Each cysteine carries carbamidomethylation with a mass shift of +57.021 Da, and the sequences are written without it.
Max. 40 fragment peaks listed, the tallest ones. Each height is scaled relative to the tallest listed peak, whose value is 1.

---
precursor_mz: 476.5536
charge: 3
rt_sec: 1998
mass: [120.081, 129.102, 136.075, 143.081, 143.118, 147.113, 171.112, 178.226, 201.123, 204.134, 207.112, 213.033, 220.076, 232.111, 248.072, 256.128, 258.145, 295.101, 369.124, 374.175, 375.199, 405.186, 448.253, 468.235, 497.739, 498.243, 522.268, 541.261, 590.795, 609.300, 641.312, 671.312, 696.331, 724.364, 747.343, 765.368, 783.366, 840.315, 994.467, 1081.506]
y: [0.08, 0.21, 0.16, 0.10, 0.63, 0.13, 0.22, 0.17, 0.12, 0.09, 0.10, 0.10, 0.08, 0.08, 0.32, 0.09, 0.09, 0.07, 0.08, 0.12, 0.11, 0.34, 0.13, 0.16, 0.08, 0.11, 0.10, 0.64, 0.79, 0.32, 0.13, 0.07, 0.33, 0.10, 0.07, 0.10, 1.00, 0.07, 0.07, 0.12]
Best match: SCVSTERFPCGK
ID confidence: 0.90
Other contenders: none
PTMs: only the fixed ones
Calculated monoisotopic mass: 1426.6333 Da
Error: +4.0 ppm
Intensity explained: 33%
Cleavages seen: 5 of 11
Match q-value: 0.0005
Observed mass: 1426.639 Da
Fragment annotation: 147.113 = y1, 204.134 = y2, 994.467 = y8, 497.739 = y8²⁺, 1081.506 = y9, 541.261 = y9²⁺, 590.795 = y10²⁺, 248.072 = b2, 129.102 = y1-H2O, 220.076 = a2, 120.081 = imm(F)
Probable co-eluting peptide: GLSSSFGNGK, 2+, precursor 477.24. Ions: 171.112 = b2, 258.145 = b3, 375.199 = y4, 522.268 = y5, 609.300 = y6, 696.331 = y7, 783.366 = y8

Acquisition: Proteolytic enzyme: trypsin. Mass spectrometer: Orbitrap Fusion Lumos. Fragmentation method: HCD.